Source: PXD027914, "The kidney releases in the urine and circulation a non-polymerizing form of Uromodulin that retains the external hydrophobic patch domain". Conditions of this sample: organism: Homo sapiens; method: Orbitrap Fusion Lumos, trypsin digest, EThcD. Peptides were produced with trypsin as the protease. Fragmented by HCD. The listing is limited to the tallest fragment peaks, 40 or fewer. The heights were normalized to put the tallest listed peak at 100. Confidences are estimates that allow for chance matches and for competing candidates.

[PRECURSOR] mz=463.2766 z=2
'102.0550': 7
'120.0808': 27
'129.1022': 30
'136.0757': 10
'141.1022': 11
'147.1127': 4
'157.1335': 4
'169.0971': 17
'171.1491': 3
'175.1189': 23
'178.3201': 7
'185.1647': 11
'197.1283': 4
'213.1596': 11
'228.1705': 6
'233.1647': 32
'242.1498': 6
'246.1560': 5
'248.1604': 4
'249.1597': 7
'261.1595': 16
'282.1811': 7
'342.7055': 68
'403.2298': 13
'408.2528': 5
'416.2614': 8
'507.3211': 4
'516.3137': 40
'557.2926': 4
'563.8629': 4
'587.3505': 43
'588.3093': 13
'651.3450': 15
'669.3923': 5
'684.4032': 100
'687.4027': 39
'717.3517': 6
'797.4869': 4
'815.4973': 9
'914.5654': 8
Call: AGLPALLDR
Confidence in the match: 99%
Modified residues: none; Error: -0.7 ppm; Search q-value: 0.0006; Precursor neutral mass: 924.539 Da
Matched peaks: 684.4032: y6; 342.7055: y6 2+; 587.3505: y5; 516.3137: y4; 175.1189: y1; 169.0971: internal PA; 403.2298: y3; 141.1022: internal PA-CO; 282.1811: internal LPA; 242.1498: b3; 797.4869: y7